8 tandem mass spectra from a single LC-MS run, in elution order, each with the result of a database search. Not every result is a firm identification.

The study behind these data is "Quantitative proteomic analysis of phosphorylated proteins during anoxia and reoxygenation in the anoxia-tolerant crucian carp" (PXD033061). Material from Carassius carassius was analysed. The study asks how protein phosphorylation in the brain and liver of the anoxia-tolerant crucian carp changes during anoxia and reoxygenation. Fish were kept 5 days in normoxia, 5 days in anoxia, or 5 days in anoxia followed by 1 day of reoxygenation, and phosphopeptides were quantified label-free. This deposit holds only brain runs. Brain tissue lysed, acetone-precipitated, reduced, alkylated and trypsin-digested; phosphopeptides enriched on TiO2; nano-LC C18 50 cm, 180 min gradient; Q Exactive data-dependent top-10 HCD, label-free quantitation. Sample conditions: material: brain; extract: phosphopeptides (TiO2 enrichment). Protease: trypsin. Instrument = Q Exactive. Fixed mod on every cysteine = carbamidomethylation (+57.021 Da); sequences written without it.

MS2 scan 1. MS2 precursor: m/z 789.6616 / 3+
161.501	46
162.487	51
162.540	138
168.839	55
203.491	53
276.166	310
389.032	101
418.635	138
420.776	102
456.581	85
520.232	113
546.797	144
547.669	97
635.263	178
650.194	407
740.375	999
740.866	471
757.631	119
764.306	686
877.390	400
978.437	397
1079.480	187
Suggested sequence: TDGVKESSES[+79.9663]TSTTIEDEDTR
Certainty: doubtful, 25%
Close rivals: TDGVKESS[+79.9663]ESTSTTIEDEDTR, doubtful, 20%; TDGVKES[+79.9663]SESTSTTIEDEDTR, doubtful, 20%; T[+79.9663]DGVKESSESTSTTIEDEDTR, doubtful, 15%; something else, doubtful, 20%
Explained peaks, taking the likeliest candidate: 276.166 [y2+], 520.232 [y4+], 635.263 [y5+], 764.306 [y6+], 877.390 [y7+], 978.437 [y8+], 1079.480 [y9+]

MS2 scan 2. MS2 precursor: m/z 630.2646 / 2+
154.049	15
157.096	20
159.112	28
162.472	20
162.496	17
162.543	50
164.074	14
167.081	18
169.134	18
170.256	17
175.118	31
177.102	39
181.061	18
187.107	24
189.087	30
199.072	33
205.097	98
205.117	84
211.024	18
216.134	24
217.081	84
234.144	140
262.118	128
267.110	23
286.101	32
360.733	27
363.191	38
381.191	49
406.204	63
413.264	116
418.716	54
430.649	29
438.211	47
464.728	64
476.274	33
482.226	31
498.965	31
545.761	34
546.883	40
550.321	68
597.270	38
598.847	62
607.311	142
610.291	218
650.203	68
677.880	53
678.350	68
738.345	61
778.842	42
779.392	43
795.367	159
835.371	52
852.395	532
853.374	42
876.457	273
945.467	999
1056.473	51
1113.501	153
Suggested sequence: SES[+79.9663]PTAMLESK
Certainty: confident, 98%
Close rivals: none
PTMs: phosphorylation on S3
Explained intensity: 41%
Cleavages seen: 8 of 10
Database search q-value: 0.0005
Residues whose order the peaks leave open: S1-E2, S10-K11
Explained peaks: 234.144 [y2+], 363.191 [y3+], 476.274 [y4+], 607.311 [y5+], 678.350 [y6+], 779.392 [y7+], 876.457 [y8+], 217.081 [b2+], 216.134 [y2-H2O+], 381.191 [y7-H2O++], 945.467 [y9-H3PO4+], 199.072 [b2-H2O+], 286.101 [b3-H3PO4+], 189.087 [a2+]
Apparently also in the isolation window: FGGFGGQGFGSSR, 2+, precursor 630.79. Ions: 175.118 [y1+], 205.097 [b2+], 262.118 [b3+], 406.204 [y4+], 610.291 [y6+], 852.395 [y9+], 1113.501 [y12+]

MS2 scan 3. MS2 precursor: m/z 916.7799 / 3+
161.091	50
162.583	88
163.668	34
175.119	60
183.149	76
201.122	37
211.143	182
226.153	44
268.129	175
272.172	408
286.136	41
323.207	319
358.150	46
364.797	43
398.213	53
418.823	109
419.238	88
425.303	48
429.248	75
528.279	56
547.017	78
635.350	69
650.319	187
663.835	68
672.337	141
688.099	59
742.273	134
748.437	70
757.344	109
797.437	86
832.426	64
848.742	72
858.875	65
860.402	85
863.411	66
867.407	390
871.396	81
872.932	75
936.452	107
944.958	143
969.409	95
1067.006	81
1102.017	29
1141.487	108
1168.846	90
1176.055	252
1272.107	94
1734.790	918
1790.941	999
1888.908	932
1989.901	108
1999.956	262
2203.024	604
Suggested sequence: TSPLFANEPPKPSQITANLSDTS[+79.9663]PR
Certainty: leaning, 70%
Close rivals: TSPLFANEPPKPSQITANLS[+79.9663]DTSPR, doubtful, 15%; something else, doubtful, 15%
Explained peaks, taking the likeliest candidate: 175.119 [y1+], 272.172 [y2+], 742.273 [y6+], 969.409 [y8+], 1141.487 [y10+], 1888.908 [y17+], 944.958 [y17++], 2203.024 [y20+], 1102.017 [y20++], 286.136 [b3+], 860.402 [b8+], 1790.941 [y17-H3PO4+], 936.452 [y17-NH3++], 1999.956 [y18-H2O+], 1272.107 [y23-NH3++], 268.129 [b3-H2O+], 528.279 [b5-H2O+], 161.091 [a2+], 183.149 [internal-PL-CO], 201.122 [internal-LS], 211.143 [internal-PL], 226.153 [internal-PK], 323.207 [internal-PPK], 429.248 [internal-PLFA], 635.350 [internal-PPKPSQ], 672.337 [internal-PLFANE]

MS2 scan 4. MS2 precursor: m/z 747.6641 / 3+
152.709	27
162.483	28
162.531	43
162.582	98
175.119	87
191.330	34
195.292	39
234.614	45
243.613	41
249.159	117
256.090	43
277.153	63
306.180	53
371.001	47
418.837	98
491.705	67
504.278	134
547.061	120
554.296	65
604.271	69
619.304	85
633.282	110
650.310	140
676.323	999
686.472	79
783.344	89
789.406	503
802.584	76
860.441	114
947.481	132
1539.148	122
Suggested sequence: YLLS[+79.9663]RS[+79.9663]IDGESALGDTLDR
Certainty: fairly confident, 85%
Close rivals: something else, doubtful, 15%
PTMs: phosphorylation on S4 and phosphorylation on S6
Explained intensity: 62%
Cleavages seen: 8 of 18
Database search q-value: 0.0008
Residues whose order the peaks leave open: Y1-L2, L3-E10, T16-D18
Explained peaks: 175.119 [y1+], 504.278 [y4+], 619.304 [y5+], 676.323 [y6+], 789.406 [y7+], 860.441 [y8+], 947.481 [y9+], 277.153 [b2+], 783.344 [b13++], 249.159 [a2+]

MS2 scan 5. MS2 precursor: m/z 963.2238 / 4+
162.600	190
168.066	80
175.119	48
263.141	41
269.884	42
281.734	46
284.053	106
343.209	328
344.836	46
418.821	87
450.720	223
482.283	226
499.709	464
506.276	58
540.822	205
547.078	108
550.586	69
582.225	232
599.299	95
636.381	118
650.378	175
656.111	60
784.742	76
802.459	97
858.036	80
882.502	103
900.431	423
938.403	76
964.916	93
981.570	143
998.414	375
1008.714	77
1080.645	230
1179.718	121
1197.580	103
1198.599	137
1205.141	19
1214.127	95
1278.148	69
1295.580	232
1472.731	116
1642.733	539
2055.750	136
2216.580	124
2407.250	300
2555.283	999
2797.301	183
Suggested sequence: TRPVLVESVVVLEEEDETTKATEPSLPS[+79.9663]PLT[+79.9663]PAR
Certainty: fairly confident, 90%
Close rivals: none
PTMs: phosphorylation on S28 and phosphorylation on T31
Explained intensity: 57%
Cleavages seen: 8 of 33
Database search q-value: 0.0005
Residues whose order the peaks leave open: T1-S8, L12-E23, P24-L26, P27-T31, P32-A33
Explained peaks: 175.119 [y1+], 343.209 [y3+], 998.414 [y8+], 499.709 [y8++], 1295.580 [y11+], 882.502 [b8+], 981.570 [b9+], 1080.645 [b10+], 540.822 [b10++], 1179.718 [b11+], 2555.283 [b23+], 1278.148 [b23++], 636.381 [y6-H3PO4+], 900.431 [y8-H3PO4+], 450.720 [y8-H3PO4++], 1197.580 [y11-H3PO4+], 599.299 [y11-H3PO4++], 482.283 [b9-H2O++], 1205.141 [b22-NH3++]

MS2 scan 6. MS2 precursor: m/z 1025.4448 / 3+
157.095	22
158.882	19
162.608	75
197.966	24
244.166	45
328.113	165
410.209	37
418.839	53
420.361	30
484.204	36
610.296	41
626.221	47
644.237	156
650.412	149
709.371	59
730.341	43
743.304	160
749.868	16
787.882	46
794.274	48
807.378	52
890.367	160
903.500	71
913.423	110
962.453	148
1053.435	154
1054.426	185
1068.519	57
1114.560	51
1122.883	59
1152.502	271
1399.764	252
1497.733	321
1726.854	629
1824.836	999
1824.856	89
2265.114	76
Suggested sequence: VGS[+79.9663]EECVFYVPDDASPGALEYVKAS[+79.9663]PK
Certainty: confident, 99%
Close rivals: none
PTMs: phosphorylation on S3 and phosphorylation on S25
Explained intensity: 77%
Cleavages seen: 8 of 26
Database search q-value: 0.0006
Residues whose order the peaks leave open: V1-G2, S3-Y9, P11-D13, A14-A18, L19-Y21, K23-S25, P26-K27
Explained peaks: 244.166 [y2+], 610.296 [y5+], 709.371 [y6+], 1114.560 [y9+], 1497.733 [y14+], 1824.836 [y17+], 962.453 [y18++], 157.095 [b2+], 903.500 [y8-H3PO4+], 1399.764 [y14-H3PO4+], 1726.854 [y17-H3PO4+], 1068.519 [y20-H3PO4++], 484.204 [b5-H3PO4+], 644.237 [b6-H3PO4+], 743.304 [b7-H3PO4+], 890.367 [b8-H3PO4+], 1053.435 [b9-H3PO4+], 1152.502 [b10-H3PO4+], 328.113 [internal-PDD], 410.209 [internal-VFY]

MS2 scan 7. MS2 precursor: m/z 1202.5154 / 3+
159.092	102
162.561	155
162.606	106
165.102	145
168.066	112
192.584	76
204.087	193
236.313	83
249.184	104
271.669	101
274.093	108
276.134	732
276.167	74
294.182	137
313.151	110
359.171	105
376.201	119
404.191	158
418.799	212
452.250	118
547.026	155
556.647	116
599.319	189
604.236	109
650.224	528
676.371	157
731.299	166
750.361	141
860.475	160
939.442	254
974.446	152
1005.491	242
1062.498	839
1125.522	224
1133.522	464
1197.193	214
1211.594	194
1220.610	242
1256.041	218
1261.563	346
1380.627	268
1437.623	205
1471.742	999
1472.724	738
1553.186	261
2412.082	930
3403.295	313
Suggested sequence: AGFQTEDFSLYACAS[+79.9663]PKT[+79.9663]PIQAGGYGEFSAFK
Certainty: leaning, 70%
Close rivals: AGFQTEDFS[+79.9663]LYACASPKT[+79.9663]PIQAGGYGEFSAFK, doubtful, 5%; AGFQTEDFSLY[+79.9663]ACASPKT[+79.9663]PIQAGGYGEFSAFK, doubtful, 5%; something else, doubtful, 20%
Explained peaks, taking the likeliest candidate: 294.182 [y2+], 452.250 [y4+], 599.319 [y5+], 1062.498 [y10+], 1133.522 [y11+], 1261.563 [y12+], 1471.742 [y14+], 939.442 [y17++], 276.134 [b3+], 404.191 [b4+], 2412.082 [y22-H3PO4+], 1437.623 [y26-H3PO4++], 731.299 [b7-H2O+], 376.201 [a4+]

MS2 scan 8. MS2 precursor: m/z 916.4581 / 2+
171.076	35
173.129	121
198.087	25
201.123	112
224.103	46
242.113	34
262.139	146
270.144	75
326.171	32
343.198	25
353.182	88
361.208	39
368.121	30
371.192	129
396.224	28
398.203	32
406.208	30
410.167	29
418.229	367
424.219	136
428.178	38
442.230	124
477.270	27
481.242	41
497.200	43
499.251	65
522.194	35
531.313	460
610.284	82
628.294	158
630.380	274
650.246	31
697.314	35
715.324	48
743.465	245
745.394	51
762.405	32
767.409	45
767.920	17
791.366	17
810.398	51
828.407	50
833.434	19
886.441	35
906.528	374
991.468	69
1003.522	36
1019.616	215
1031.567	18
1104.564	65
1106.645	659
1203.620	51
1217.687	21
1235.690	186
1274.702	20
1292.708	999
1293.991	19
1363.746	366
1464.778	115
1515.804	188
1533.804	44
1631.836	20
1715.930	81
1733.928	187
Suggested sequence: SLS[+79.9663]TAGESLYLVLGVDK
Certainty: confident, 98%
Close rivals: none
PTMs: phosphorylation on S3
Explained intensity: 77%
Cleavages seen: 14 of 16
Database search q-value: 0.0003
Residues whose order the peaks leave open: S1-L2, D16-K17
Explained peaks: 262.139 [y2+], 361.208 [y3+], 418.229 [y4+], 531.313 [y5+], 630.380 [y6+], 743.465 [y7+], 906.528 [y8+], 1019.616 [y9+], 1106.645 [y10+], 1235.690 [y11+], 1292.708 [y12+], 1363.746 [y13+], 201.123 [b2+], 368.121 [b3+], 343.198 [y3-H2O+], 1217.687 [y11-H2O+], 1274.702 [y12-H2O+], 1533.804 [y15-H3PO4+], 767.409 [y15-H3PO4++], 270.144 [b3-H3PO4+], 371.192 [b4-H3PO4+], 442.230 [b5-H3PO4+], 522.194 [b5-H2O+], 499.251 [b6-H3PO4+], 628.294 [b7-H3PO4+], 715.324 [b8-H3PO4+], 828.407 [b9-H3PO4+], 991.468 [b10-H3PO4+], 1104.564 [b11-H3PO4+], 1203.620 [b12-H3PO4+], 173.129 [a2+], 477.270 [internal-SLYL]